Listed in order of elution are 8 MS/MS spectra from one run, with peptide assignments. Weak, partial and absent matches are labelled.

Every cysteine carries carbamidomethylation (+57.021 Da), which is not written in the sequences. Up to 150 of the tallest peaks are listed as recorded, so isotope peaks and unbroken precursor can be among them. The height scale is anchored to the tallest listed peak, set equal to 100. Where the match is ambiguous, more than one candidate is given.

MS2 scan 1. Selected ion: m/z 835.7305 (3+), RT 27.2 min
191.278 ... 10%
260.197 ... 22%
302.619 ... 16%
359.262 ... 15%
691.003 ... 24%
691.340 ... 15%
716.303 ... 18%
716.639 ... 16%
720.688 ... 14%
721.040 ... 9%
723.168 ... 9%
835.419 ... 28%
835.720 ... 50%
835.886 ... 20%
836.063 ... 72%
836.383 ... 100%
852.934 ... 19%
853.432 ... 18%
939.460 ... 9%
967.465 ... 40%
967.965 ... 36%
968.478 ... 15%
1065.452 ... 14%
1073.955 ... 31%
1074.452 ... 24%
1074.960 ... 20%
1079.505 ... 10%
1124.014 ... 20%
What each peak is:
ion	m/z
y2	260.20
y3	359.26
y15^2	852.93
y18^2	967.47
y20^2	1079.51
b20^2	1073.96
b20-NH3^2	1065.45
precursor^3	835.72
y15^2 M+1	853.43
y18^2 M+1	967.97
b20^2 M+1	1074.45
b20^2 M+2	1074.96
Top candidate: FAESHGGDLPRPHNDSDAQDVLK [60%]

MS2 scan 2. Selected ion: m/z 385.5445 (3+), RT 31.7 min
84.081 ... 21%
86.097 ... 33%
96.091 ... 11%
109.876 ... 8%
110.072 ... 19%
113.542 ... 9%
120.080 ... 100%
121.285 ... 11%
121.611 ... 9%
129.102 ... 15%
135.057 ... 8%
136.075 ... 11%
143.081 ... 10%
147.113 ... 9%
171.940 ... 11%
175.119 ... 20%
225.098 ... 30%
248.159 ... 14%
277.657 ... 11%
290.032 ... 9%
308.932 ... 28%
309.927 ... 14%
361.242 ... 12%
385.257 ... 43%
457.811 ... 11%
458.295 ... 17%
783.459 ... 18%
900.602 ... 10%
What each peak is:
ion	m/z
y1	147.11
y2	248.16
y3	361.24
y4	458.30
y7	783.46
y1-H2O	129.10
internal SH	225.10
imm(K-NH3)	84.08
imm(L/I)	86.10
imm(H)	110.07
imm(F)	120.08
Top candidate: FSHPLDPLTK [99%]

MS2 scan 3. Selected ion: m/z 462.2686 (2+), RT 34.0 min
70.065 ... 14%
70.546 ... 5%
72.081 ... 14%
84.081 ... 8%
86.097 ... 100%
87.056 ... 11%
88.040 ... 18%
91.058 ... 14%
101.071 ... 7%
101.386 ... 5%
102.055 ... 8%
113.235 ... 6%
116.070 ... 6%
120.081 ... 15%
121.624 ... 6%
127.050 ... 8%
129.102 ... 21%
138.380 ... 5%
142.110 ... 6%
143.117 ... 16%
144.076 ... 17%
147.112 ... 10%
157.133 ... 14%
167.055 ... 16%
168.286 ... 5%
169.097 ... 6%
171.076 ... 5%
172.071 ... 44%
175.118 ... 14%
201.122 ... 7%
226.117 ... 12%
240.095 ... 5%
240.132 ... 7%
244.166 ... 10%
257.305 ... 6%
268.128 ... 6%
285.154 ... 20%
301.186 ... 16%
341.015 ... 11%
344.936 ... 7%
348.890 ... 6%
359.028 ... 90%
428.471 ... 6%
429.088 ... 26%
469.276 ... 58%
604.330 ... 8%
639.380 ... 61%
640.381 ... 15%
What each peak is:
ion	m/z
y1	147.11
y2	244.17
y3	301.19
y5	469.28
y7	639.38
b2	172.07
b3	285.15
y1-H2O	129.10
b3-NH3	268.13
a1	87.06
a2	144.08
internal PA	169.10
internal PAG	226.12
imm(P)	70.07
imm(K-NH3)	84.08
imm(L/I)	86.10
y7 M+1	640.38
Top candidate: NGLGLPAGPK [99%]

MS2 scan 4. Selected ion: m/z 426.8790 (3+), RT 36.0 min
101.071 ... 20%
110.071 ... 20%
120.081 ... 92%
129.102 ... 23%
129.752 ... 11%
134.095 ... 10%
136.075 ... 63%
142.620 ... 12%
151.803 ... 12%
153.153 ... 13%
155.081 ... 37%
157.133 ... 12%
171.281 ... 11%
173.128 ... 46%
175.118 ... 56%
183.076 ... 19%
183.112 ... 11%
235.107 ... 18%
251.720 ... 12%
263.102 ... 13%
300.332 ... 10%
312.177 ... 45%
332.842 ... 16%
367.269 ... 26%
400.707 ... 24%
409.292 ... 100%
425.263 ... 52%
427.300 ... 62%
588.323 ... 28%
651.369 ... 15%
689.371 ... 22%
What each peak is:
ion	m/z
y1	175.12
y2	312.18
y3	425.26
y4	588.32
y5	689.37
y6-NH3^2	400.71
b2-NH3	183.08
a1	101.07
internal DF-CO	235.11
internal DF	263.10
imm(H)	110.07
imm(F)	120.08
imm(Y)	136.08
Top candidate: QADFQTYLHR [99%]

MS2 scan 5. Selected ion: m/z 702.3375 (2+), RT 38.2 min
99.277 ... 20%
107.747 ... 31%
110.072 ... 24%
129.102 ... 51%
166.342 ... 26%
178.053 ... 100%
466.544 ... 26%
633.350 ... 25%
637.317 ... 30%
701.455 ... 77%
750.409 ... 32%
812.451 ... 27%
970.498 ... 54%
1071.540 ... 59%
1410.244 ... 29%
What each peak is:
ion	m/z
y6	750.41
y8	970.50
y9	1071.54
Top candidate: GGAM(+15.99)TGYIYVEAR [90%]

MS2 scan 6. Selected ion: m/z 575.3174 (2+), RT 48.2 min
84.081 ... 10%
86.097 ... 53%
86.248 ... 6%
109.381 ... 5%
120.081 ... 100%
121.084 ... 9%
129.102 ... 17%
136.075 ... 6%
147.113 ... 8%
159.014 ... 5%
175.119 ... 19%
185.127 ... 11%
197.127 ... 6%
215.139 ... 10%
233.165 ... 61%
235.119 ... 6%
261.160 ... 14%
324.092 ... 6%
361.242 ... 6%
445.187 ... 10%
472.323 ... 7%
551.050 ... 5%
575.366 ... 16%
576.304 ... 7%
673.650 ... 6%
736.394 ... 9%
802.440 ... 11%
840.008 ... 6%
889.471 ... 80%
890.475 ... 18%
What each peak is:
ion	m/z
y1	175.12
y4	472.32
y7	802.44
y8	889.47
b2	261.16
a2	233.17
internal LA	185.13
imm(L/I)	86.10
imm(F)	120.08
imm(F) M+1	121.08
y8 M+1	890.48
Top candidate: FLSSNELAIR [90%]

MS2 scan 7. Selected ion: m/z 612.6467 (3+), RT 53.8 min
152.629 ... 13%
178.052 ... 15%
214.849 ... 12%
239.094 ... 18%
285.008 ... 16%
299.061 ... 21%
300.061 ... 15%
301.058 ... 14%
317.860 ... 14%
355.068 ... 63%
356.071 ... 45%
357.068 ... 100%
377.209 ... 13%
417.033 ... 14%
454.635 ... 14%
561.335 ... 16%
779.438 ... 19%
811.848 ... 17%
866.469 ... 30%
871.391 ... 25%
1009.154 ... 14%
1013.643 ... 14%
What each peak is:
ion	m/z
y3	377.21
y5	561.34
y7	779.44
y8	866.47
b8	871.39
Top candidate: TRDDPSQAVSFALATTR [90%]

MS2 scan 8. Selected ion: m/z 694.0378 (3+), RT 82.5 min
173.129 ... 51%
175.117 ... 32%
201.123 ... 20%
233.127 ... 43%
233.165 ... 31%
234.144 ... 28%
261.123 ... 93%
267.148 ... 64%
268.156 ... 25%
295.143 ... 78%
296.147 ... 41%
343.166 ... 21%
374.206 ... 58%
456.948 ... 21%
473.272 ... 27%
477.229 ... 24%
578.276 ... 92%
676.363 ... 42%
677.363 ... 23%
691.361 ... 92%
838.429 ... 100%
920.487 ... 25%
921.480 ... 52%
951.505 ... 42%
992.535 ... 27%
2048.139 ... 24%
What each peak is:
ion	m/z
y2	234.14
y4	477.23
y5	578.28
y6	691.36
y7	838.43
y8	951.51
internal IPY	374.21
internal PYIV	473.27
Top candidate: ATIPYIVEGANLFITQDSK [90%]

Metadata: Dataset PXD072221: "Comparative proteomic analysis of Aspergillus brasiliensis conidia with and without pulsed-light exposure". The specimen is from Aspergillus brasiliensis CBS 101740. Shotgun proteomics compared Aspergillus brasiliensis conidia exposed to a high-fluence pulsed-light treatment (xenon lamp) with untreated conidia, to assess molecular alterations such as oxidative damage. Four biological replicates per condition, label-free. Sample details: strain: CBS 101740; material: conidia; treatment: untreated control; dose: 0 J/cm2. The protease here was trypsin. The mass spectrometer was Q Exactive HF.